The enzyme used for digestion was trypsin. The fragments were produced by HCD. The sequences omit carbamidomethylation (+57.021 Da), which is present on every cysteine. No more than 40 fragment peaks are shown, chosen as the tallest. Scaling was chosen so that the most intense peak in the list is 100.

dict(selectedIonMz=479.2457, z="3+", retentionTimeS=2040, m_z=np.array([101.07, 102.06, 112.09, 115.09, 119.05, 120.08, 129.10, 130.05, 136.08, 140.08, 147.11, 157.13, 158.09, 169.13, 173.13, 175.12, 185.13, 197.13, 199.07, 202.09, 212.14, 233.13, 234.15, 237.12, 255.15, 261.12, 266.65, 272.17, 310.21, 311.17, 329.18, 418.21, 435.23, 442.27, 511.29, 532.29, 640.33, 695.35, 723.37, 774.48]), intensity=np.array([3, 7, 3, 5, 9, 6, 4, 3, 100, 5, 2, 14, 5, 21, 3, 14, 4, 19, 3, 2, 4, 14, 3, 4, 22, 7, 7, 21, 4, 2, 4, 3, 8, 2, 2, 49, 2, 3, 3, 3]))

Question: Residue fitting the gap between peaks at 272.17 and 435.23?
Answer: Observed 163.06, residue mass 163.06, matched to tyrosine (Y).

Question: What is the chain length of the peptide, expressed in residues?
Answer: A total of 13 residues.

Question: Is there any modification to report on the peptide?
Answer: No.

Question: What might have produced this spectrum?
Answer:
  PVLGGSETYPYPR | very high

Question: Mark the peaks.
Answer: imm Y 136.08; y4 532.29; y2-NH3 255.15; y2 272.17; a2 169.13; b2 197.13; y1 175.12; internal YP-CO 233.13; y3 435.23; imm E 102.06; y4^2 266.65; internal YP 261.12; y1-NH3 158.09; b3 310.21; imm R-NH3 112.09; b8-H2O 723.37; y5 695.35; y3-NH3 418.21; b6 511.29; b7 640.33

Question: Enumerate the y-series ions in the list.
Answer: y1, y2, y3, y4 and y5.